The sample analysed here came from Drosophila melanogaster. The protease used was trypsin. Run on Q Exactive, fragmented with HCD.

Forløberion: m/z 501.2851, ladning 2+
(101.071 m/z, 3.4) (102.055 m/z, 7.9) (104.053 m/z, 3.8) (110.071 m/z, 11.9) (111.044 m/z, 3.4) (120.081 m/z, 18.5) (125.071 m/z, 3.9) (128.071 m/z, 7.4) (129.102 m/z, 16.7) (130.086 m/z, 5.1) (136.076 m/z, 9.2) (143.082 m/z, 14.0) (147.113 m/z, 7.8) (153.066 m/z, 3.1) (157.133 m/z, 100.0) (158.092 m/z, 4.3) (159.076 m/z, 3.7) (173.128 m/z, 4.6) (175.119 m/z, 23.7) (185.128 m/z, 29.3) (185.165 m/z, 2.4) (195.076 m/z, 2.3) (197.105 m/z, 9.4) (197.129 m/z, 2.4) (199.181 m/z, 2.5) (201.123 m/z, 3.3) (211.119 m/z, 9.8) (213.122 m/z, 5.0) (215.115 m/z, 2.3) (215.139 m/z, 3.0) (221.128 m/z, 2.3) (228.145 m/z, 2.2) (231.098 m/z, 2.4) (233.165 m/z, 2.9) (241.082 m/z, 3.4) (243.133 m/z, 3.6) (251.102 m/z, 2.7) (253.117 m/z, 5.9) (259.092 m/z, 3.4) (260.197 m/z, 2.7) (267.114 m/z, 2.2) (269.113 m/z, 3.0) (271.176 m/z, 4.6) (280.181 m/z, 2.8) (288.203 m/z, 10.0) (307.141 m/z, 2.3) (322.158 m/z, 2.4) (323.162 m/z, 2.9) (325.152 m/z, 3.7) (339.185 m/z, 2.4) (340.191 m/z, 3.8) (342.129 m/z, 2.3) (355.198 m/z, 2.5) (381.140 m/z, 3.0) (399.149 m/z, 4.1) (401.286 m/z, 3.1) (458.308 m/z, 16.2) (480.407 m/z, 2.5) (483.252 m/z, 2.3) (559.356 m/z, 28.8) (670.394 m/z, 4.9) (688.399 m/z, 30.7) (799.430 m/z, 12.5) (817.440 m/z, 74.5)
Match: AIEETGLLR (firm, 99%)
Modifications: none
Error: +0.3 ppm
Share of listed intensity explained: 64%
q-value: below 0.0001
Protein: 28S rRNA (cytosine-C(5))-methyltransferase (Nsun5, Q9VDZ4)
Location: 63-71
Organism: Drosophila melanogaster
Order taken from the database: A1-I2
Marked peaks: 102.06 (immonium E); 157.13 (a2); 158.09 (y1-NH3); 159.08 (internal TG); 175.12 (y1); 185.13 (b2); 215.14 (internal IE-CO); 231.10 (internal ET); 241.08 (internal EE-H2O); 243.13 (internal IE); 259.09 (internal EE); 271.18 (y2-NH3); 280.18 (y5^2+); 288.20 (y2); 401.29 (y3); 458.31 (y4); 559.36 (y5); 670.39 (y6-H2O); 688.40 (y6); 799.43 (y7-H2O); 817.44 (y7)